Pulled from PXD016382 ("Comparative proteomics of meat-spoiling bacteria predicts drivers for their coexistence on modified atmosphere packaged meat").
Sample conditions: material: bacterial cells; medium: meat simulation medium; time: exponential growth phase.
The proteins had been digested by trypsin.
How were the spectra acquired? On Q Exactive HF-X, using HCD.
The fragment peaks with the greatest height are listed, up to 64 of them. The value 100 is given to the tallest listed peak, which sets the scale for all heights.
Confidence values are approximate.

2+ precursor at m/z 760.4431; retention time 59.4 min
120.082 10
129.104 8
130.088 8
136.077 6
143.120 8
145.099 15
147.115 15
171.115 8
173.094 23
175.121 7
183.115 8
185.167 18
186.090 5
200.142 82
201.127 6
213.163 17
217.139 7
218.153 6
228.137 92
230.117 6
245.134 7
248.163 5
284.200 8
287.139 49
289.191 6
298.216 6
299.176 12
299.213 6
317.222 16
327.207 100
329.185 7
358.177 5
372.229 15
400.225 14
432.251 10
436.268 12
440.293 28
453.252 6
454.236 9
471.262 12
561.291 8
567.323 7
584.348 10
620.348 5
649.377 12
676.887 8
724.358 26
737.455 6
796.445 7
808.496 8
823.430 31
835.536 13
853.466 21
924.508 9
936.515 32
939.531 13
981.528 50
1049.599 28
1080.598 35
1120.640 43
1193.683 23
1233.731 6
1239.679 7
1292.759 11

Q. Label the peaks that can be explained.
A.
y1	147.115
y2	218.153
y3	289.191
y7	649.377
y8	796.445
y9	853.466
y10	924.508
y11	981.528
y12	1080.598
y13	1193.683
y14	1292.759
b2	228.137
b3	327.207
b4	440.293
y1-H2O	129.104
y1-NH3	130.088
y2-NH3	201.127
a2	200.142
a3	299.213
IV-CO internal	185.167
GAG internal	186.090
IV internal	213.163
imm(F)	120.082

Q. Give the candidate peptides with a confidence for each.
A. NIVIVGAGFGGVFAAK (almost certain, 99%)
Likely interfering peptide: TANIALLVYEDGIK/2 at m/z 760.43, with b2 173.094, b3 287.139, y3 317.222, b4 400.225, y4 432.251, b5 471.262, y5 561.291, b6 584.348, y6 724.358, y7 823.430, y8 936.515, y9 1049.599, y10 1120.640, y11 1233.731